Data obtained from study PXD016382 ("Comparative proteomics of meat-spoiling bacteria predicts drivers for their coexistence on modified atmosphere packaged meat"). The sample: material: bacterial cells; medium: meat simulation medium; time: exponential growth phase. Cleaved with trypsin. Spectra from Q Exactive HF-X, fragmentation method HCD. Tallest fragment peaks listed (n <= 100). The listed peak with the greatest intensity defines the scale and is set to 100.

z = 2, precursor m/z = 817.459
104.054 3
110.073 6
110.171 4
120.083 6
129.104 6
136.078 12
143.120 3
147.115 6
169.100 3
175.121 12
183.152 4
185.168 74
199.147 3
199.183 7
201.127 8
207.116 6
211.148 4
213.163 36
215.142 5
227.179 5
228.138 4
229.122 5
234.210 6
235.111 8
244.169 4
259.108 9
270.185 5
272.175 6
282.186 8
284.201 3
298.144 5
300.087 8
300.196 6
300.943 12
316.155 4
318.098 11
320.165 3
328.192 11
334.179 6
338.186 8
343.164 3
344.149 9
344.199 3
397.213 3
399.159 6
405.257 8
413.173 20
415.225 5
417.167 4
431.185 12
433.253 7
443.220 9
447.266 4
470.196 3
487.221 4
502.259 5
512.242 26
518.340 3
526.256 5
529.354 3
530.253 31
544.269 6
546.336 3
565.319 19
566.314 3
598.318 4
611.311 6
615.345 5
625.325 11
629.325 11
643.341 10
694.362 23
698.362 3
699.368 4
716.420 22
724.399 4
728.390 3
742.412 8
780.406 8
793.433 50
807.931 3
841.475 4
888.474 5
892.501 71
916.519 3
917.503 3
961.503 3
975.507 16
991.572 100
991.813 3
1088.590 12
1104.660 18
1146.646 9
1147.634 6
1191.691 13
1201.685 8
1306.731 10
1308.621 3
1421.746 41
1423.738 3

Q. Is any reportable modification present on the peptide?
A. Modifications to report: none.

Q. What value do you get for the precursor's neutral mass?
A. 1632.903 Da, found by subtracting 1.00728 from the m/z and multiplying the difference by 2.

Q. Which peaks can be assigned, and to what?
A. 136.078 = imm Y; 175.121 = y1+; 185.168 = a2+; 199.147 = internal VV; 201.127 = internal SI; 213.163 = b2+; 228.138 = internal NI; 229.122 = internal ID; 298.144 = internal DSI-H2O; 300.087 = internal DDS-H2O; 300.196 = a3+; 316.155 = internal DSI; 318.098 = internal DDS; 328.192 = b3+; 338.186 = y2+; 343.164 = internal VEN; 344.149 = internal IDD; 415.225 = a4+; 431.185 = internal IDDS; 443.220 = b4+; 502.259 = a5+; 512.242 = b5-H2O+; 530.253 = b5+; 565.319 = y4+; 615.345 = a6+; 625.325 = b6-H2O+; 643.341 = b6+; 694.362 = y5+; 724.399 = b7-H2O+; 742.412 = b7+; 793.433 = y6+; 841.475 = b8+; 892.501 = y7+; 991.572 = y8+; 1104.660 = y9+; 1191.691 = y10+; 1306.731 = y11+; 1421.746 = y12+

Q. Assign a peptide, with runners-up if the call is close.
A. VIDDSIVVVENIYR
Estimated probability: 0.99
Other contenders: none found

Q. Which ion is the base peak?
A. The peak at m/z 991.572 comes from y8+, that is, the last 8 residues (VVVENIYR), charge 1+.

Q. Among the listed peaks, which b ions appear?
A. b2, b3, b4, b5, b6, b7 and b8.

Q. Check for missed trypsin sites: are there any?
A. No missed cleavages.